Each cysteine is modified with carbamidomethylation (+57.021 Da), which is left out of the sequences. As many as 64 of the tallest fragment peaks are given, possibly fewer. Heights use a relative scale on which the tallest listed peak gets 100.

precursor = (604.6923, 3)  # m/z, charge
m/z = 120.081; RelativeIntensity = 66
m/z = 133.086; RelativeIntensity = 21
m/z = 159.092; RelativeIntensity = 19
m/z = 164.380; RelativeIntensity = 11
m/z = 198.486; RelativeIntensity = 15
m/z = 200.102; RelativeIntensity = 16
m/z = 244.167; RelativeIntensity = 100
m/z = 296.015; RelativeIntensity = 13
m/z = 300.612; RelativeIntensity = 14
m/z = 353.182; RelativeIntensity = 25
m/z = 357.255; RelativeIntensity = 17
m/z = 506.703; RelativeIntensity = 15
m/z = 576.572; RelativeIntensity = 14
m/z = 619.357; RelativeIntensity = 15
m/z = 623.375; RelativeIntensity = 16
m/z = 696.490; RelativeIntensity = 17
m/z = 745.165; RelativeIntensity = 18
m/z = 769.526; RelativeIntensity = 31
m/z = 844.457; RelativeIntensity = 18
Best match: EQLAIAAFAQSLLVIPK (probable)
Modified residues: none | Elemental formula: C85H142N20O23 | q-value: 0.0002 | Measured neutral mass: 1811.055 Da | Stretches of unproven order: E1-F8, A9-Q10, S11-V14, P16-K17
Annotated peaks: 244.167 y2; 357.255 y3; 769.526 y7; 844.457 b8; 353.182 b3-H2O; 200.102 int AQ; 120.081 Imm-F

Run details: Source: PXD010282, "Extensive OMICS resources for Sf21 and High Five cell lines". The study covers Spodoptera frugiperda and Trichoplusia ni. The sample: strain: High Five; material: cells; extract: tryptic peptides, high pH reversed-phase prefractionated; method: MaxQuant Andromeda peak list, HCD FTMS. The peptides result from digestion with trypsin. The peak lists were processed by MaxQuant, which moves fragments of known charge to their 1+ m/z.